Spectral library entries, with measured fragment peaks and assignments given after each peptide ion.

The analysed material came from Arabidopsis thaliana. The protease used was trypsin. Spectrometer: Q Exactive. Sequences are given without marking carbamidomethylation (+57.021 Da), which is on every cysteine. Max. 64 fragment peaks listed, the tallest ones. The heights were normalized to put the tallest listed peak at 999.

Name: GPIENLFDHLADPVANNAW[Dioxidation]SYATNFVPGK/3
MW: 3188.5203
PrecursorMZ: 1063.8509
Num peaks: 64
301.192 482 y3+
661.825 77 b12++
699.311 49
720.369 37
759.886 47 b14++
762.421 65 y7+
795.405 37 b15++
833.458 98 y8+
841.416 117
852.421 40 b16++
877.455 61
908.948 50
926.444 74
934.455 40 y17++
944.961 43 b18++
990.540 116
992.469 53
996.517 79 y9+
1023.499 97 b9+
1037.472 48
1048.518 43
1055.483 137
1083.550 128 y10+
1104.561 41
1108.582 47 a10+
1120.552 49
1136.586 240 b10+
1161.605 103
1168.563 61
1178.600 42
1190.578 45 b11-NH3+
1207.615 282 b11+
1251.621 59
1265.616 117
1274.674 60
1284.599 91 y11-NH3+
1301.624 231 y11+
1304.627 214 b12-H2O+
1308.660 83
1322.645 999 b12+
1339.666 90
1354.644 55 y12-H2O+
1372.661 161 y12+
1376.681 62
1387.653 48
1393.704 46
1395.672 75 b25++
1419.700 97 b13+
1436.696 57
1453.715 69
1468.685 64 y13-H2O+
1486.706 87 y13+
1490.766 86 a14+
1501.761 51 b14-NH3+
1518.765 420 b14+
1550.721 65
1566.763 97 y28++
1589.808 278 b15+
1600.748 126 y14+
1671.802 234 y15+
1673.913 107
1681.813 119
1703.863 121 b16+
1888.930 108 b18+
Confidence in the match: highly likely

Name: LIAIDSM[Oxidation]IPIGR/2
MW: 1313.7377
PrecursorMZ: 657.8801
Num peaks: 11
442.286 392 y4+
555.365 115 y5+
701.397 110
725.434 179 y7-CH4SO+
789.436 305 y7+
840.462 419 y8-CH4SO+
904.460 726 y8+
953.545 190 y9-CH4SO+
1017.545 317 y9+
1024.583 759 y10-CH4SO+
1088.579 999 y10+
Confidence in the match: almost certain